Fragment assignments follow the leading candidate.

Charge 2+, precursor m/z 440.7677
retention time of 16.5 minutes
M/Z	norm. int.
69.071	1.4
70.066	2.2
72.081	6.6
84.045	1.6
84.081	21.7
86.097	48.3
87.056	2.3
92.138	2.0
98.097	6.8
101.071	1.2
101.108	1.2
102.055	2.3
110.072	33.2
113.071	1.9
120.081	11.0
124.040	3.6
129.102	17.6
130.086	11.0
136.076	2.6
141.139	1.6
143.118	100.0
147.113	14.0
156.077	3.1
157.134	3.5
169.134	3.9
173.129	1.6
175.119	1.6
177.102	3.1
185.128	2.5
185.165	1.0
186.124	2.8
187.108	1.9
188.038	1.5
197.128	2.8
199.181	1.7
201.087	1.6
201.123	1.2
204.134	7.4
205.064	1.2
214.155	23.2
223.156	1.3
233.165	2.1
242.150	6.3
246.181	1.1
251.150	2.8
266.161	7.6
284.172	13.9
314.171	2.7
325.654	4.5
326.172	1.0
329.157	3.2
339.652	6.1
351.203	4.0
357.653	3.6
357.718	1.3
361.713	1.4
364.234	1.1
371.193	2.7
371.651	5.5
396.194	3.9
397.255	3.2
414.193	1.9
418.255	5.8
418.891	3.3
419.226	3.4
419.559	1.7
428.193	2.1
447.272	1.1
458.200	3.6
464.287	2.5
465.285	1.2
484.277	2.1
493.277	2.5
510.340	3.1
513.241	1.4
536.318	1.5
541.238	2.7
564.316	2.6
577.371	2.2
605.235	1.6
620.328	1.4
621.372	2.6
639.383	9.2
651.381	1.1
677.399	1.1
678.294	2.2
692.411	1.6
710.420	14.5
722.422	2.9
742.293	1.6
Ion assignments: y1 +K at 147.113, y2 +H at 284.172, y3 +L at 397.255, y4 +L at 510.340, y5 +E at 639.383, y6 +A at 710.420, b2 +(+57.02)-LA at 242.150, b3 +E at 371.193, b4 +L at 484.277, y1-H2O at 129.102, y1-NH3 at 130.086, y2-H2O at 266.161, y5-H2O at 621.372, y6-H2O at 692.411, a1 at 143.118, a2 at 214.155, internal-AE at 201.087, internal-LH-CO at 223.156, internal-LH at 251.150, internal-AEL at 314.171, internal-LLH at 364.234, internal-ELLH at 493.277, Imm-E-H2O at 84.045, Imm-K-NH3 at 84.081, Imm-L/I at 86.097, Imm-K at 101.108, Imm-E at 102.055, Imm-H at 110.072
Proposed peptide: (+57.02)-LAELLHK, probability 85%
Molecular formula: C40H69N11O11; Cleavages seen: 6 of 6; Neutral mass: 879.521 Da; Order not fixed by the main ion series: none

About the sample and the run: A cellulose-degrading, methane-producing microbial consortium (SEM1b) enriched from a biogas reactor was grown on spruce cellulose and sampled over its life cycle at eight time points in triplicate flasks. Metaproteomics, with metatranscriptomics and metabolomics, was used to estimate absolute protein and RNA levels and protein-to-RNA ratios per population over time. Experimental condition: organism: SEM1b microbial consortium (Ruminiclostridium thermocellum, Coprothermobacter proteolyticus, Methanothermobacter thermautotrophicus and others); material: cells from culture; medium: spruce cellulose medium; time: 38 h. Proteins were subjected to digestion with trypsin. MS2 spectra: HCD, acquired on Q Exactive.